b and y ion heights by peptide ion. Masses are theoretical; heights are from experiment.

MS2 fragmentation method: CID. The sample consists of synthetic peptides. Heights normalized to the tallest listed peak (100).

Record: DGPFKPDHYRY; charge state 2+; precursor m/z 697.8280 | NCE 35
	270.1085 (2%) "b3"
	273.1396 (1%) "b5++"
	338.1823 (1%) "y2"
	377.1694 (1%) "y5++"
	379.1794 (1%) "b7++"
	417.1768 (3%) "b4"
	489.7432 (4%) "y7++"
	501.2456 (2%) "y3"
	529.2405 (1%) "b9++"
	545.2719 (1%) "b5"
	563.2775 (1%) "y8++"
	607.2911 (6%) "b10++"
	611.8038 (4%) "y9++"
	638.3045 (26%) "y4"
	640.3146 (100%) "y10++"
	642.3246 (5%) "b6"
	753.3315 (2%) "y5"
	757.3515 (13%) "b7"
	850.3842 (52%) "y6"
	894.4105 (1%) "b8"
	978.4792 (5%) "y7"
	1057.4738 (1%) "b9"
	1125.5476 (1%) "y8"
	1213.5748 (1%) "b10"
	1222.6003 (1%) "y9"

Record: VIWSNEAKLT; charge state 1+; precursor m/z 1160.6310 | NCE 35
	361.2445 (1%) "y3"
	399.2391 (1%) "b3"
	432.2816 (1%) "y4"
	486.2711 (1%) "b4"
	561.3243 (1%) "y5"
	600.3140 (1%) "b5"
	675.3672 (1%) "y6"
	729.3566 (9%) "b6"
	762.3992 (3%) "y7"
	800.3937 (16%) "b7"
	928.4887 (11%) "b8"
	948.4785 (8%) "y8"
	1041.5728 (100%) "b9"
	1061.5626 (1%) "y9"

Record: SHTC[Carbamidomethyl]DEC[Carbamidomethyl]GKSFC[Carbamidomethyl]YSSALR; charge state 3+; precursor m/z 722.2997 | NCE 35
	223.6397 (1%) "y4++"
	225.0982 (13%) "b2"
	267.1557 (1%) "y5++"
	288.2030 (1%) "y2"
	301.1054 (1%) "b5++"
	326.1459 (4%) "b3"
	359.2401 (1%) "y3"
	365.6267 (1%) "b6++"
	428.7027 (4%) "y7++"
	445.6420 (1%) "b7++"
	446.2722 (5%) "y4"
	474.1527 (1%) "b8++"
	486.1765 (2%) "b4"
	502.2369 (2%) "y8++"
	533.3042 (7%) "y5"
	538.2002 (7%) "b9++"
	545.7529 (1%) "y9++"
	581.7162 (2%) "b10++"
	601.2035 (9%) "b5"
	655.2504 (8%) "b11++"
	696.3675 (21%) "y6"
	730.2461 (4%) "b6"
	735.2657 (1%) "b12++"
	782.8478 (17%) "y13++"
	816.7974 (6%) "b13++"
	856.3982 (12%) "y7"
	860.3134 (4%) "b14++"
	890.2767 (3%) "b7"
	903.8295 (1%) "b15++"
	947.2982 (7%) "b8"
	970.9004 (100%) "y16++"
	995.8900 (4%) "b17++"
	1003.4666 (11%) "y8"
	1039.4298 (3%) "y17++"
	1075.3932 (5%) "b9"
	1090.4987 (19%) "y9"
	1218.5936 (1%) "y10"
	1275.6150 (1%) "y11"
	1435.6456 (2%) "y12"
	1564.6882 (1%) "y13"

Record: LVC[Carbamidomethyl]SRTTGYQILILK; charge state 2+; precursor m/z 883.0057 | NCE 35
	260.1969 (13%) "y2"
	373.1904 (3%) "b3"
	373.2809 (3%) "y3"
	409.7131 (2%) "b7++"
	438.2238 (1%) "b8++"
	460.2224 (2%) "b4"
	474.2999 (2%) "y8++"
	486.3650 (13%) "y4"
	519.7555 (1%) "b9++"
	575.3475 (4%) "y10++"
	583.7848 (9%) "b10++"
	599.4490 (1%) "y5"
	616.3235 (3%) "b5"
	640.3268 (14%) "b11++"
	653.3981 (1%) "y11++"
	696.8688 (7%) "b12++"
	696.9141 (7%) "y12++"
	717.3712 (3%) "b6"
	727.5076 (3%) "y6"
	753.4109 (17%) "b13++"
	809.9529 (9%) "b14++"
	818.4189 (10%) "b7"
	826.4636 (12%) "y14++"
	875.4404 (2%) "b8"
	890.5710 (4%) "y7"
	947.5924 (1%) "y8"
	1038.5037 (3%) "b9"
	1048.6401 (1%) "y9"
	1149.6877 (1%) "y10"
	1166.5623 (5%) "b10"
	1279.6464 (7%) "b11"
	1305.7889 (1%) "y11"
	1392.7303 (10%) "b12"
	1392.8209 (10%) "y12"
	1505.8145 (100%) "b13"
	1552.8516 (1%) "y13"
	1618.8986 (22%) "b14"

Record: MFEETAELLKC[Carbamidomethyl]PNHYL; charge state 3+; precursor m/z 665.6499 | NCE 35
	279.1162 (9%) "b2"
	295.1652 (1%) "y2"
	322.1635 (1%) "y5++"
	402.1789 (1%) "y6++"
	408.1588 (2%) "b3"
	432.2242 (1%) "y3"
	466.2263 (2%) "y7++"
	522.7684 (1%) "y8++"
	537.2014 (2%) "b4"
	546.2671 (1%) "y4"
	579.3104 (2%) "y9++"
	596.7996 (1%) "b10++"
	638.2490 (3%) "b5"
	643.3198 (6%) "y5"
	643.8317 (6%) "y10++"
	676.8149 (1%) "b11++"
	679.3503 (4%) "y11++"
	709.2861 (1%) "b6"
	729.8741 (11%) "y12++"
	782.3627 (1%) "b13++"
	794.3954 (20%) "y13++"
	803.3505 (4%) "y6"
	838.3287 (1%) "b7"
	850.8922 (6%) "b14++"
	858.9167 (100%) "y14++"
	931.4454 (2%) "y7"
	951.4128 (1%) "b8"
	1044.5295 (1%) "y8"
	1064.4968 (2%) "b9"
	1157.6135 (1%) "y9"
	1192.5918 (1%) "b10"
	1286.6561 (1%) "y10"
	1352.6224 (1%) "b11"
	1357.6932 (1%) "y11"
	1458.7410 (1%) "y12"

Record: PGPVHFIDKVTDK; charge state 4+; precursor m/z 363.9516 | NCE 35
	131.5735 (2%) "y2++"
	147.1128 (32%) "y1"
	155.0815 (14%) "b2"
	182.0974 (1%) "y3++"
	197.4551 (3%) "y5+++"
	231.6316 (31%) "y4++"
	244.6344 (68%) "b5++"
	252.1343 (5%) "b3"
	262.1397 (15%) "y2"
	273.4921 (5%) "y7+++"
	295.6790 (25%) "y5++"
	318.1686 (24%) "b6++"
	322.5149 (10%) "y8+++"
	351.2027 (38%) "b4"
	353.1925 (15%) "y6++"
	363.1874 (1%) "y3"
	364.2063 (1%) "b10+++"
	397.8889 (3%) "b11+++"
	401.2240 (10%) "y10+++"
	409.7346 (30%) "y7++"
	432.2242 (47%) "b8++"
	433.5750 (67%) "y11+++"
	436.2312 (57%) "b12+++"
	452.5821 (100%) "y12+++"
	462.2558 (25%) "y4"
	483.2687 (99%) "y8++"
	488.2616 (37%) "b5"
	496.2716 (47%) "b9++"
	545.8058 (3%) "b10++"
	551.7982 (10%) "y9++"
	590.3508 (6%) "y5"
	596.3297 (4%) "b11++"
	601.3324 (9%) "y10++"
	635.3300 (5%) "b6"
	705.3777 (11%) "y6"
	748.4141 (5%) "b7"
	818.4618 (1%) "y7"
	863.4410 (7%) "b8"
	991.5359 (1%) "b9"
	1090.6044 (1%) "b10"

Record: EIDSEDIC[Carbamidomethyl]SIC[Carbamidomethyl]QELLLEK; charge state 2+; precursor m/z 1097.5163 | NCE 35
	358.1609 (2%) "b3"
	389.2395 (10%) "y3"
	445.1929 (2%) "b4"
	502.3235 (11%) "y4"
	574.2355 (2%) "b5"
	615.4076 (7%) "y5"
	616.8314 (2%) "y10++"
	689.2625 (10%) "b6"
	744.4502 (9%) "y6"
	753.3887 (2%) "y12++"
	802.3465 (14%) "b7"
	872.5088 (8%) "y7"
	875.4235 (2%) "y14++"
	918.9395 (5%) "y15++"
	962.3771 (17%) "b8"
	976.4530 (4%) "y16++"
	1032.5394 (68%) "y8"
	1049.4092 (7%) "b9"
	1145.6234 (17%) "y9"
	1162.4933 (8%) "b10"
	1232.6555 (54%) "y10"
	1322.5239 (3%) "b11"
	1392.6862 (100%) "y11"
	1450.5825 (3%) "b12"
	1505.7703 (18%) "y12"
	1579.6251 (3%) "b13"
	1620.7971 (17%) "y13"
	1692.7091 (7%) "b14"
	1749.8397 (3%) "y14"
	1805.7932 (13%) "b15"
	1836.8718 (2%) "y15"
	1918.8772 (8%) "b16"
	1951.8987 (2%) "y16"

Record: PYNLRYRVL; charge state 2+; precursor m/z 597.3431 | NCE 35
	231.1703 (2%) "y2"
	261.1234 (11%) "b2"
	375.1663 (16%) "b3"
	387.2714 (5%) "y3"
	404.2110 (2%) "b6++"
	410.2636 (2%) "y6++"
	467.2851 (10%) "y7++"
	482.2616 (100%) "b7++"
	488.2504 (8%) "b4"
	531.7958 (31%) "b8++"
	548.8167 (10%) "y8++"
	550.3348 (29%) "y4"
	644.3515 (12%) "b5"
	706.4359 (1%) "y5"
	807.4148 (4%) "b6"
	819.5200 (2%) "y6"
	933.5629 (3%) "y7"
	963.5159 (1%) "b7"
	1062.5844 (2%) "b8"
	1096.6262 (1%) "y8"